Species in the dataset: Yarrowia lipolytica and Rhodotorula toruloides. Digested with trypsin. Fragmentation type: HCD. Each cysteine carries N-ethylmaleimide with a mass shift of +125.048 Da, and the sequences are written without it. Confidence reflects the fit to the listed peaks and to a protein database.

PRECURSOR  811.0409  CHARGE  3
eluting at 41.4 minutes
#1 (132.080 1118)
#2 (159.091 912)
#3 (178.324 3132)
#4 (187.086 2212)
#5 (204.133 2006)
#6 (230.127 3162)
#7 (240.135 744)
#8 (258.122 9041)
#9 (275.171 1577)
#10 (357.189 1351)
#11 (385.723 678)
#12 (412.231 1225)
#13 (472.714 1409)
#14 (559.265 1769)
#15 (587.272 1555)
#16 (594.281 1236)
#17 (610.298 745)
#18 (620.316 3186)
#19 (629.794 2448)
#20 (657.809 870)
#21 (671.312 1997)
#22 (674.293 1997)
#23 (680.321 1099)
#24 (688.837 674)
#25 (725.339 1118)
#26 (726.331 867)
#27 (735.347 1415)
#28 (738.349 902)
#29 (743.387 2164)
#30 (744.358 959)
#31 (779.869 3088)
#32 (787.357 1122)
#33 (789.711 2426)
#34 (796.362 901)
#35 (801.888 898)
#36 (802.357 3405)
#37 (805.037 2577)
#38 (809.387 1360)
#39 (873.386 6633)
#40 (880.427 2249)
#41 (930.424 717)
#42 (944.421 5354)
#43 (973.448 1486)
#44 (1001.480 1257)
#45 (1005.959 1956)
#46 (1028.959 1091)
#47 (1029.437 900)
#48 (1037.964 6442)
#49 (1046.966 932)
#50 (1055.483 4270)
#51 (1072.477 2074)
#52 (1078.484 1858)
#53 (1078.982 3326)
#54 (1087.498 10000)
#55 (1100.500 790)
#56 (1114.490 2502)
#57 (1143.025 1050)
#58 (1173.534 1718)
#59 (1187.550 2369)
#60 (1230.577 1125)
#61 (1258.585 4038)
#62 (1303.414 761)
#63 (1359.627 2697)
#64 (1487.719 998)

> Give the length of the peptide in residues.
Peptide length = 22 residues.

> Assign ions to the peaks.
204.133 is y2 +GK; 275.171 is y3 +A; 412.231 is y4 +H; 559.265 is y5 +M(ox); 674.293 is y6 +D; 802.357 is y7 +Q; 873.386 is y8 +A; 944.421 is y9 +A; 472.714 is y9++; 1072.477 is y10 +Q; 1173.534 is y11 +T; 973.448 is y18++; 1037.964 is y19++ +E; 1087.498 is y20++ +V; 725.339 is y20+++; 787.357 is y21+++ +W; 258.122 is b2 +AW; 357.189 is b3 +V; 587.272 is b5 +ET; 743.387 is b6 +R; 1187.550 is b10; 594.281 is b10++; 1258.585 is b11 +A; 629.794 is b11++; 1359.627 is b12 +T; 680.321 is b12++; 1487.719 is b13 +Q; 744.358 is b13++; 779.869 is b14++ +A; 1078.982 is b19++; 1114.490 is b20++ +A; 1143.025 is b21++ +G; 738.349 is y7-CH4SO; 809.387 is y8-CH4SO; 880.427 is y9-CH4SO; 1028.959 is y19-H2O++; 1029.437 is y19-NH3++; 1078.484 is y20-H2O++; 671.312 is b12-H2O++; 735.347 is b13-H2O++; 230.127 is a2; 789.711 is parent-CH4SO+++; 805.037 is parent-H2O+++; 159.091 is immonium W

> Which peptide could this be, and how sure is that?
AWVETRPMSEATQAAQDM(ox)HAGK
Confidence: 99%